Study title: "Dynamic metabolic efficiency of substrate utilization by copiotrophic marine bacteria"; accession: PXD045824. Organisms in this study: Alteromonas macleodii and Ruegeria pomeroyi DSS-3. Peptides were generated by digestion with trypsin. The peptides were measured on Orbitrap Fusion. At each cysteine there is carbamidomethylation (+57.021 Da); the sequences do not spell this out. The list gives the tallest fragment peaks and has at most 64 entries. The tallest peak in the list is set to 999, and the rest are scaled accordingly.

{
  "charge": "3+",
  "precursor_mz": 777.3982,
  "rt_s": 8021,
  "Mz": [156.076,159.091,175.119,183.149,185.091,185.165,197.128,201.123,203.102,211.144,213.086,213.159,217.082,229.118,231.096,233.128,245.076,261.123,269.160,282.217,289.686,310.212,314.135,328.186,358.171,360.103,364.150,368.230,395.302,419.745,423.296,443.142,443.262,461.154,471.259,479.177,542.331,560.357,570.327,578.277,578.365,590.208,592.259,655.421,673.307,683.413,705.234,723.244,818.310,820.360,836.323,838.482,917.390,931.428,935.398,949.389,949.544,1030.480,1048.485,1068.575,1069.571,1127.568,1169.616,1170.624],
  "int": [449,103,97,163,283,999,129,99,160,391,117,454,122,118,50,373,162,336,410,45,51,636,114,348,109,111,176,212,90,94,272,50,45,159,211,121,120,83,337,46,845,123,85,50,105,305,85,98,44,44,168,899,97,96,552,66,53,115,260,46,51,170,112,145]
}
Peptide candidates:
* VIDEDTFDLITTEPYPLVLH, 0.99
Modified residues: none; Theoretical neutral mass: 2329.1729 Da; Precursor error: -0.1 ppm; Cleavage: one end was not made by the enzyme; Order not shown by the fragments: V1-I2, E4-T6, F7-D8, T12-E13, P14-Y15, P16-L17
Identified fragments: 156.076 (y1); 183.149 (int PL-CO); 185.091 (int TT-H2O); 185.165 (a2); 201.123 (int ID-CO); 203.102 (int TT); 211.144 (int PL); 213.086 (int TE-H2O); 213.159 (b2); 217.082 (int DT); 229.118 (int ID); 231.096 (int TE); 233.128 (int PY-CO); 245.076 (int DE); 261.123 (int PY); 269.160 (y2); 289.686 (y5(2+)); 310.212 (int PLV); 328.186 (b3); 360.103 (int DED); 364.150 (int DTF); 368.230 (y3); 419.745 (y7(2+)); 423.296 (int PLVL); 461.154 (int DEDT); 471.259 (int PYPL); 479.177 (int DTFD); 570.327 (int PYPLV); 578.365 (y5); 673.307 (b6); 683.413 (int PYPLVL); 838.482 (y7); 917.390 (b8-H2O); 935.398 (b8); 1030.480 (b9-H2O); 1048.485 (b9); 1068.575 (y9); 1069.571 (y9 M+1); 1169.616 (y10); 1170.624 (y10 M+1)